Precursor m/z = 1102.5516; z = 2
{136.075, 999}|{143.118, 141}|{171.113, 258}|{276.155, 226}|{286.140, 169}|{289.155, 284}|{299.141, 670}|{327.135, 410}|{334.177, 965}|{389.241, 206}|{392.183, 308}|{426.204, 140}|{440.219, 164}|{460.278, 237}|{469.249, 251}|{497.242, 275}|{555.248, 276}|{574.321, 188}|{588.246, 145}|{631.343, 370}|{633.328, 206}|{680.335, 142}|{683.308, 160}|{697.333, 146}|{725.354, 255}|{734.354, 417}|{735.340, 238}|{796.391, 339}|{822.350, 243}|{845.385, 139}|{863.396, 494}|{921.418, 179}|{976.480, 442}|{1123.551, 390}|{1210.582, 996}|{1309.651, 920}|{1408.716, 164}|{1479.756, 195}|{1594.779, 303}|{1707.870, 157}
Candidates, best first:
* AVYYLDAVVSFIECGNALEK | 99%
Modifications: none | Chemical formula: C101H154N22O31S | Precursor error: +0.7 ppm | Protein: AF4/FMR2 family member 4 (AFF4, Q9UHB7) | Taxon: Homo sapiens | Precursor neutral mass: 2203.089 Da | Order not shown by the fragments: A1-V2, E19-K20
Peak identities:
136.075: imm. Y
1210.582: y11
334.177: b3
1309.651: y12
299.141: int YY-CO
863.396: y8
976.480: y9
734.354: y7
327.135: int YY
1123.551: y10
631.343: y6
796.391: b7
392.183: int YLD
1594.779: y15
555.248: int YYLD
497.242: b4
171.113: b2
725.354: b6
469.249: a4
460.278: y4
276.155: y2
389.241: y3
1479.756: y14
574.321: y5
286.140: int DAV
1408.716: y13
440.219: int YYL
1707.870: y16
143.118: a2
426.204: int VYY
845.385: y8-H2O

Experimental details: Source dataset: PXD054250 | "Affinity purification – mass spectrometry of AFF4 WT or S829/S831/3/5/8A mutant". Sample from Homo sapiens. Conditions of this sample: strain: HEK293T; material: cells; treatment: insulin; dose: 100 nM; time: 30 min; extract: anti-FLAG immunoprecipitation. The enzyme used for digestion was trypsin. Mass spectrometer used: Orbitrap Fusion Lumos. Peaks come from MaxQuant's processed lists, in which most multiply charged fragments are given as 1+.